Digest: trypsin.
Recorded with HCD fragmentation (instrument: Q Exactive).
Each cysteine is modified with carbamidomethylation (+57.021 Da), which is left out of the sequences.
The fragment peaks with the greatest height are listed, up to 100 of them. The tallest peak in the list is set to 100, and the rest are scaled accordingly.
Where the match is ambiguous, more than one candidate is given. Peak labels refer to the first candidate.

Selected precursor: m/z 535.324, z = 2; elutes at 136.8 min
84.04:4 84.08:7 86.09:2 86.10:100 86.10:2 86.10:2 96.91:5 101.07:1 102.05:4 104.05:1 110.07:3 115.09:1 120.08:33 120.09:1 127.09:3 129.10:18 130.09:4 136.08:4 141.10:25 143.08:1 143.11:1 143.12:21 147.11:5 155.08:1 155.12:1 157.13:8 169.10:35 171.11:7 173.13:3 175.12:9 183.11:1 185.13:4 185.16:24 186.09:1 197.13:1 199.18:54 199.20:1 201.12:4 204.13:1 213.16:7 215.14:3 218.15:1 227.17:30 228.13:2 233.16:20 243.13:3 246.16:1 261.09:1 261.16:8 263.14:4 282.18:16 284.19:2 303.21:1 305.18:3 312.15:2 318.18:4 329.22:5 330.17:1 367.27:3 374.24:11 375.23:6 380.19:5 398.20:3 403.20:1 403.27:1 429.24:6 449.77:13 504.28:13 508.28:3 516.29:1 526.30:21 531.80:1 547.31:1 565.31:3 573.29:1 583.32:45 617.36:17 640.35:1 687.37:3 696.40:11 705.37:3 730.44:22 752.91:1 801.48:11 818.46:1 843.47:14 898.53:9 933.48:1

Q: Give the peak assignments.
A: y_1 at 147.11, y_2 at 204.13, y_5 at 429.24, y_6 at 526.30, y_7 at 583.32, y_8 at 696.40, y_9 at 843.47, b_2 at 227.17, b_3 at 374.24, y_1-H2O at 129.10, y_1-NH3 at 130.09, a_2 at 199.18, int GP-CO at 127.09, int LG-CO at 143.12, int GP at 155.08, int LG at 171.11, int GAG at 186.09, int IF-CO at 233.16, int IF at 261.16, int FLG at 318.18, int PPGAG at 380.19, immonium K-NH3 at 84.08, immonium L/I at 86.10, immonium F at 120.08

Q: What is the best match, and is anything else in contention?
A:
- LIFLGPPGAGK | 99%

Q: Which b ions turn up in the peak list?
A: b2 and b3.

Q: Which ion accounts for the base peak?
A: At m/z 86.10 the ion is immonium L/I, which denotes the immonium ion of leucine or isoleucine.

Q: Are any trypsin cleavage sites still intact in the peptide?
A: The peptide contains none.

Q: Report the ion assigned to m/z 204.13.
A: The ion y_2 gives the peak at m/z 204.13; it corresponds to the last 2 residues (GK), charge 1+.